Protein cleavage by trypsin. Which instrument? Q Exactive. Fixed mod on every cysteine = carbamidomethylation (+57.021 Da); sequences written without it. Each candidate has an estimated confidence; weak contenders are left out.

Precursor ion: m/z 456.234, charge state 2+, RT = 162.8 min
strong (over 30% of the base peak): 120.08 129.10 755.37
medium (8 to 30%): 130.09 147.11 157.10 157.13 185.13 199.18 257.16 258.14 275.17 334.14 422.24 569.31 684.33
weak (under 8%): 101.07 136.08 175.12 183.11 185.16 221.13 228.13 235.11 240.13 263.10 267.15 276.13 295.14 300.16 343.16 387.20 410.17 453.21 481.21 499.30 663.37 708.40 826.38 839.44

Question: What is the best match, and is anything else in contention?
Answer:
1. (+43.01)-IADFFQK: high

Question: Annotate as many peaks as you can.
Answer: 101.07: Imm-Q | 120.08: Imm-F | 129.10: a1+ | 130.09: y1-NH3+ | 147.11: y1+ | 157.10: b1+ | 228.13: b2+ | 235.11: internal DF-CO | 257.16: y2-H2O+ | 258.14: y2-NH3+ | 263.10: internal DF | 267.15: internal FF-CO | 275.17: y2+ | 276.13: internal FQ | 295.14: internal FF | 334.14: internal ADF | 343.16: b3+ | 410.17: internal DFF | 422.24: y3+ | 481.21: internal ADFF | 569.31: y4+ | 684.33: y5+ | 755.37: y6+

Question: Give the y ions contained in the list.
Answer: y1, y2, y3, y4, y5 and y6.

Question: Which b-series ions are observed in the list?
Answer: b1, b2 and b3.